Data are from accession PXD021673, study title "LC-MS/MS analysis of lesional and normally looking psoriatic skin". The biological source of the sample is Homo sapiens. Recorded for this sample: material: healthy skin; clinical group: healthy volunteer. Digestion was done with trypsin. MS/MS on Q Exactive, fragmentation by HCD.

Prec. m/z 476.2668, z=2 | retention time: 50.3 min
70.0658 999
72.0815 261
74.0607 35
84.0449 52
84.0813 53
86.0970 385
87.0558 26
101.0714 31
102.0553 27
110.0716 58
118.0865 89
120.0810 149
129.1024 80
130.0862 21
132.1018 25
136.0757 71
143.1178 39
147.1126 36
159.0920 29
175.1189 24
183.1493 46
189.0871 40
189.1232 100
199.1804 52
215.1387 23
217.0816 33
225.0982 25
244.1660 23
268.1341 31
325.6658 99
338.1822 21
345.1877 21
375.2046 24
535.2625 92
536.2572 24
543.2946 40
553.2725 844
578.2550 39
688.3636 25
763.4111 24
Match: HSITNPLAV
Estimated probability: 0.98
Elemental formula: C42H70N12O13 | Precursor error: +0.5 ppm | Matched intensity: 76% | Cleavages seen: 6 of 8 | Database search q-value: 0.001 | Organism: Homo sapiens | Specificity: one end was not made by the enzyme | Order not fixed by the main ion series: H1-S2, T4-N5
Fragment matches: {"70.0658": "imm P", "553.2725": "b5", "86.0970": "imm L/I", "72.0815": "imm V", "189.1232": "y2", "325.6658": "b6²⁺", "535.2625": "b5-H2O", "118.0865": "y1", "110.0716": "imm H", "74.0607": "imm T", "268.1341": "b5-H2O²⁺", "87.0558": "imm N", "225.0982": "b2", "763.4111": "b7", "215.1387": "internal IT", "338.1822": "b3"}